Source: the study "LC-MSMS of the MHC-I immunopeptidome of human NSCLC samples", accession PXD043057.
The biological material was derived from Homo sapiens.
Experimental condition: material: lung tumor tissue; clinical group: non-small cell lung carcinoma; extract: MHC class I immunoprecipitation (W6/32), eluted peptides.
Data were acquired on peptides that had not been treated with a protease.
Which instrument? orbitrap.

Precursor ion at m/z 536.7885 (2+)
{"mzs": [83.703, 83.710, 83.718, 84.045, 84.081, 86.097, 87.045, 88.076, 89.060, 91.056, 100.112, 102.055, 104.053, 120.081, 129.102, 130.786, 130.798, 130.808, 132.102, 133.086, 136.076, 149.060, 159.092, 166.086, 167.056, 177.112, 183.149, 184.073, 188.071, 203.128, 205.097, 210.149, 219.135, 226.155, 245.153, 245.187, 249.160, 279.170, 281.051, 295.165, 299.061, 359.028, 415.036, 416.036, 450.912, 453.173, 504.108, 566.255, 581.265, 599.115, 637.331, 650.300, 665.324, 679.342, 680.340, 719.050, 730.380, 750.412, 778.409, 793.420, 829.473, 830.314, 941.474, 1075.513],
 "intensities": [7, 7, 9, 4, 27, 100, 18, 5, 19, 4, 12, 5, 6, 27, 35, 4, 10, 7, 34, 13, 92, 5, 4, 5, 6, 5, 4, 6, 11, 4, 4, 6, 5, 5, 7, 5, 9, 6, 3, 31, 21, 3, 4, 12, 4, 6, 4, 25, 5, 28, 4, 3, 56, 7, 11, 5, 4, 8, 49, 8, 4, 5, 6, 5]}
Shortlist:
  GHEELVLYL - 0.99
Precursor mass error: +2.2 ppm
Backbone bonds with an ion: 5 of 8
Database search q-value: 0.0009
Source protein: Ankyrin repeat and BTB/POZ domain-containing protein 1 (ABTB1, Q969K4)
Position in protein: 47-55
Observed mass: 1071.562 Da
Residues the ladder does not order: G1-E4
Peak labels:
- immonium E-H2O, 84.05
- immonium L/I, 86.10
- immonium E, 102.06
- y1, 132.10
- immonium Y, 136.08
- y2, 295.17
- b4, 453.17
- b5, 566.26
- a6, 637.33
- b6, 665.32
- a7, 750.41
- b7, 778.41
- b8, 941.47